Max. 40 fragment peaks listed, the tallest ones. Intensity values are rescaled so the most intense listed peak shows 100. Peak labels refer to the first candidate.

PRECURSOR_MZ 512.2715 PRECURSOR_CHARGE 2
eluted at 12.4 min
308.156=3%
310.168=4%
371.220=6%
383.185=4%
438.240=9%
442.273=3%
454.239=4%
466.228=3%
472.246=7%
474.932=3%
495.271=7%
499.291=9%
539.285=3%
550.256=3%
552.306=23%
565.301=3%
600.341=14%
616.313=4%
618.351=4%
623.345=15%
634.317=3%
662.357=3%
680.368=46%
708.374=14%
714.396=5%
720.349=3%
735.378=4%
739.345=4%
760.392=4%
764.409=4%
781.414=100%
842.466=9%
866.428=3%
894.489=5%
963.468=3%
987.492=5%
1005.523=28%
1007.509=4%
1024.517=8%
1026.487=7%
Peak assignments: 310.168 [y2]; 495.271 [y4]; 552.306 [y5]; 623.345 [y6]; 680.368 [y7]; 781.414 [y8]; 894.489 [y9]; 472.246 [b5]; 714.396 [b8]; 842.466 [b9]; 764.409 [y8-NH3]; 383.185 [b4-H2O]; 454.239 [b5-H2O]
First choice: EITGAGGKKY - 0.99
Calculated monoisotopic mass: 1022.5397 Da
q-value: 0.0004
Neutral mass: 1022.528 Da
Residues the ladder does not order: G7-K8

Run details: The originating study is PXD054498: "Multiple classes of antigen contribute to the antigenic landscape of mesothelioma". Organism: Homo sapiens. Recorded for this sample: material: pleural effusion cells; clinical group: epithelioid malignant pleural mesothelioma; extract: HLA class I peptides (W6/32 immunoprecipitation). The workflow contained no protease digestion step. Note that the instrument was Bruker Daltonics timsTOF series.